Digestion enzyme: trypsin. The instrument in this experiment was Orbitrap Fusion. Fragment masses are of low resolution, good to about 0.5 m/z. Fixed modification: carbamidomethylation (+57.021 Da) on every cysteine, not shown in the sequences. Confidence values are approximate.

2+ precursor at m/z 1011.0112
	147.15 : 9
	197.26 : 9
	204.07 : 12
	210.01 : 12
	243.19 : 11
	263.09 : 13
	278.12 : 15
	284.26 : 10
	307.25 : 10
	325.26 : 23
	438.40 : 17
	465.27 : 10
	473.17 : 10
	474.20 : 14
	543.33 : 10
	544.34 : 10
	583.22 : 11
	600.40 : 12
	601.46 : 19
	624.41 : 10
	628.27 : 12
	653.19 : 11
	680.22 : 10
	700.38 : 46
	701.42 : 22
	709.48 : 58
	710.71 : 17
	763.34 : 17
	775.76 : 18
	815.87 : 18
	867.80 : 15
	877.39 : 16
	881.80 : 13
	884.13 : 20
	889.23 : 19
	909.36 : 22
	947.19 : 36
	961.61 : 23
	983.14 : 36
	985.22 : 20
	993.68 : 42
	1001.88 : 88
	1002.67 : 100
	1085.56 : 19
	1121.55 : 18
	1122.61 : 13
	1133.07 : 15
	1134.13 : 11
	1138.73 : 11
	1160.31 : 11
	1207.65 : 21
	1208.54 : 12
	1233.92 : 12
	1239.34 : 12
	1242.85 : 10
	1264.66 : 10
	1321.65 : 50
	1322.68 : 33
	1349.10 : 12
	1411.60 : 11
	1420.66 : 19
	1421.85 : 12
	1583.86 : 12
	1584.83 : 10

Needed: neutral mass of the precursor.
(m/z − 1.00728) × 2 = 2020.008 Da.

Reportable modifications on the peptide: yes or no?
No modification to report.

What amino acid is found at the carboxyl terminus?
R, that is, arginine.

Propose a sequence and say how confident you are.
KPVLYVGGGCLNSSDELGR, probability 0.99

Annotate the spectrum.
* 307.25 = b3-18
* 325.26 = b3
* 438.40 = b4
* 474.20 = y4
* 601.46 = b5
* 700.38 = b6
* 701.42 = b6 isotope
* 763.34 = y7
* 877.39 = y8
* 947.19 = y18^2
* 1001.88 = prec-18^2
* 1207.65 = y11
* 1208.54 = y11 isotope
* 1264.66 = y12
* 1321.65 = y13
* 1322.68 = y13 isotope
* 1420.66 = y14
* 1421.85 = y14 isotope
* 1583.86 = y15
* 1584.83 = y15 isotope

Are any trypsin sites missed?
It has none.

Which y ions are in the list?
y4, y7, y8, y11, y12, y13, y14, y15 and y18.

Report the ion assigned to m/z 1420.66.
The peak at m/z 1420.66 is the ion y14, which here means the last 14 residues (VGGGCLNSSDELGR), charge 1+.

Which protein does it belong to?
Acetolactate synthase, chloroplastic (ALS, P17597), residues 301 to 319 (shared; other genes: 3).